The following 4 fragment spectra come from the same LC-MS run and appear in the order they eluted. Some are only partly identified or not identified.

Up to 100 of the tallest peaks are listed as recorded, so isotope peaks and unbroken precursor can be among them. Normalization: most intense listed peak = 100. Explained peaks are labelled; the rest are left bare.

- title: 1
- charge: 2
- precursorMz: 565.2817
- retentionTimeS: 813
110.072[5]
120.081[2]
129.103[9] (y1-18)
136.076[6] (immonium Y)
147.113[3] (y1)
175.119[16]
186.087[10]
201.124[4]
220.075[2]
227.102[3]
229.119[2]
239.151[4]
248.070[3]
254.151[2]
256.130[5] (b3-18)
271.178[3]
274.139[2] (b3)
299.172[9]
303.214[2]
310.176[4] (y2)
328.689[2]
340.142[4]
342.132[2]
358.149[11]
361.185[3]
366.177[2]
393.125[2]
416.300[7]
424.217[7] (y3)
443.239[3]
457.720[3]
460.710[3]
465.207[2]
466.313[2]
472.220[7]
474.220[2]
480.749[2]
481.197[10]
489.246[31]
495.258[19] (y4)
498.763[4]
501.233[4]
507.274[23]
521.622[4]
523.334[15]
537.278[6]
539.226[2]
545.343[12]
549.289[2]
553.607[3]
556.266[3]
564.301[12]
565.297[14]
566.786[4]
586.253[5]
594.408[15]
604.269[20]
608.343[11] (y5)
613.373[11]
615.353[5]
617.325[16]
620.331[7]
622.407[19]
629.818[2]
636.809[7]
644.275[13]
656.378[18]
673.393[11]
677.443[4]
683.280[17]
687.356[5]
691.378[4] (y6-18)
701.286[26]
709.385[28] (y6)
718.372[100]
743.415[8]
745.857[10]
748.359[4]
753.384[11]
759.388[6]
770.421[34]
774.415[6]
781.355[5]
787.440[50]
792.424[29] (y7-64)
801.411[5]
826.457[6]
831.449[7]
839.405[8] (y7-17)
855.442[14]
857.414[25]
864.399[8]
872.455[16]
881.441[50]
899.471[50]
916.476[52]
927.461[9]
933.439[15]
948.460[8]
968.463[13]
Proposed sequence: SSVM(ox)TIANYK
Assignment confidence: 0.90
Modifications: oxidation on M4 | Share of listed intensity explained: 12%

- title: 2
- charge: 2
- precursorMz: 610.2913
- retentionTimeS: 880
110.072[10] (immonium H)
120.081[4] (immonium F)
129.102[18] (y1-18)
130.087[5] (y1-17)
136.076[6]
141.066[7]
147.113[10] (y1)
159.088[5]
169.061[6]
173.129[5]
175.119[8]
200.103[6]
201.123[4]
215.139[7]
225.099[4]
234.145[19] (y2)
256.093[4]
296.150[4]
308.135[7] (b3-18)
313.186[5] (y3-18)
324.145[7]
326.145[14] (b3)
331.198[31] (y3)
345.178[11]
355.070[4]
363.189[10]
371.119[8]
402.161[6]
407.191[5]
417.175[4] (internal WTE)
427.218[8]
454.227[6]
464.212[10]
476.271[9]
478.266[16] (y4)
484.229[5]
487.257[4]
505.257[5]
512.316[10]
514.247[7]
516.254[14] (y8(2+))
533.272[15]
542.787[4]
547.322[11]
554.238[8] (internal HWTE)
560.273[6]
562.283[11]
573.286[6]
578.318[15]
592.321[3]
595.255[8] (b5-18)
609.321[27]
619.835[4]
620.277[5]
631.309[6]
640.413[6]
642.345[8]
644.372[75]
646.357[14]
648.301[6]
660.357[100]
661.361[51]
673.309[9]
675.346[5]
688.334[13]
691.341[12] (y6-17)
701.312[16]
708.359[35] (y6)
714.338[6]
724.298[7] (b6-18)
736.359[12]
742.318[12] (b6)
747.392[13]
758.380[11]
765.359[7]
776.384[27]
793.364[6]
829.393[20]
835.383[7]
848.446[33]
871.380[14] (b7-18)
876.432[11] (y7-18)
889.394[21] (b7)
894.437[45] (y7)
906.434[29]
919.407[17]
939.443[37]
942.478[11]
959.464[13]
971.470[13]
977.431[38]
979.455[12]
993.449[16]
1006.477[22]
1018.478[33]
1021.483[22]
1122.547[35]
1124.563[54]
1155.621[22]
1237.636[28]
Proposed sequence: TSHWTEFPSK
Assignment confidence: 0.99
Modifications: none | Share of listed intensity explained: 23%
Further peaks fit a co-eluting peptide: ELQTTIEASAR (2+), giving 175.119 = y1 | 533.272 = y5 | 573.286 = b5 | 646.357 = y6 | 848.446 = y8

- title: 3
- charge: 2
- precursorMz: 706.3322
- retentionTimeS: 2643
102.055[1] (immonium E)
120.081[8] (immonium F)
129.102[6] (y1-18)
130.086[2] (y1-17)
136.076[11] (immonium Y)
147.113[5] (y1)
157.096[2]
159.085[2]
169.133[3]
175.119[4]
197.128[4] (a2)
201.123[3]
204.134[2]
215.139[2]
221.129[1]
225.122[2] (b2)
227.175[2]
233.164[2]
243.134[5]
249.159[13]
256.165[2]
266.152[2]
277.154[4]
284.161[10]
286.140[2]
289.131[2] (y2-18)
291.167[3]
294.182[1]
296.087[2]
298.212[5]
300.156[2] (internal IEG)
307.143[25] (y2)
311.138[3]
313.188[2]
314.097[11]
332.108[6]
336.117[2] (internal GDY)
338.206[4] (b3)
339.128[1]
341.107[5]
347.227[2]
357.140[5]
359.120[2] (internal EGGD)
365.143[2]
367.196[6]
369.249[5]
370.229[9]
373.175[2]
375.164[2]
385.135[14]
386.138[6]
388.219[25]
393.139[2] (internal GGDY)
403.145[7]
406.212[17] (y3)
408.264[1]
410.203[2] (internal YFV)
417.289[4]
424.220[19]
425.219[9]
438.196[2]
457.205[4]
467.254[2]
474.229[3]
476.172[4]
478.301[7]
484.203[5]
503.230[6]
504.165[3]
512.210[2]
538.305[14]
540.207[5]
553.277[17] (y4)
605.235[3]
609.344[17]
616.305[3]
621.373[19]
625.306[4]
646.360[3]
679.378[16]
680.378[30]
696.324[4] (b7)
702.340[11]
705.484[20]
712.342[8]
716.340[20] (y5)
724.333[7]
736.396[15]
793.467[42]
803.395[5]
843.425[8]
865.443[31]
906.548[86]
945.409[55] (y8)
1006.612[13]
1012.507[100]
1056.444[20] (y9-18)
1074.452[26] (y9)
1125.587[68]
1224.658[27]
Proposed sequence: (pyro)-QLIEGGDYFVC(cam)K
Assignment confidence: 0.99
Modifications: cyclisation to pyroglutamate on the N-terminus and carbamidomethylation on C11 | Share of listed intensity explained: 23%

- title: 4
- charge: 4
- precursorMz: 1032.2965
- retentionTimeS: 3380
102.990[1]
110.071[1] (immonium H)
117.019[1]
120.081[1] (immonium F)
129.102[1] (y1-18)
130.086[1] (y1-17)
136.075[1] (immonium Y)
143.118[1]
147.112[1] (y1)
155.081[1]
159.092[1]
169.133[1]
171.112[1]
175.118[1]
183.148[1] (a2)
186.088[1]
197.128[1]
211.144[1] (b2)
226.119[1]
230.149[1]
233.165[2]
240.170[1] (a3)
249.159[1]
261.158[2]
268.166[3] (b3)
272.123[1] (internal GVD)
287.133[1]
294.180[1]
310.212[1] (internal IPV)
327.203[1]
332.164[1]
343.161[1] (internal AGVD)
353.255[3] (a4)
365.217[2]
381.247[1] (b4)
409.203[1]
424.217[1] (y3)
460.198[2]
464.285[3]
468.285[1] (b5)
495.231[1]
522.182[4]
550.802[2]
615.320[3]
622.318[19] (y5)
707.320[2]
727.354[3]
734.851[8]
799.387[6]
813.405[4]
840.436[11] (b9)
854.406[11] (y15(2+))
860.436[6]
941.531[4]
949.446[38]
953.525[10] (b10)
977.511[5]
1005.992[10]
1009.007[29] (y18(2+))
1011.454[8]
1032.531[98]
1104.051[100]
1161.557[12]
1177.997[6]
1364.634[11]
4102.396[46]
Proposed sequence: LPGISETAAIFAGVDVTKEPIPVLPTVHYNM(ox)GGIPTNYK
Assignment confidence: 0.60

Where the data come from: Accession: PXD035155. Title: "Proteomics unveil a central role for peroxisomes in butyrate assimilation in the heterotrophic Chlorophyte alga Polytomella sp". The sample is from Polytomella sp. SAG 198.80. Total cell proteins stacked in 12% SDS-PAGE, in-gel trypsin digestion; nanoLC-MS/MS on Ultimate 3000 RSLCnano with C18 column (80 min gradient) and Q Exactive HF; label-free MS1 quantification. The sample: strain: SAG 198.80; material: cells; medium: HBP medium with butyrate (1 gC/L); time: exponential growth phase. Proteins were proteolysed with trypsin. Acquired on Q Exactive HF.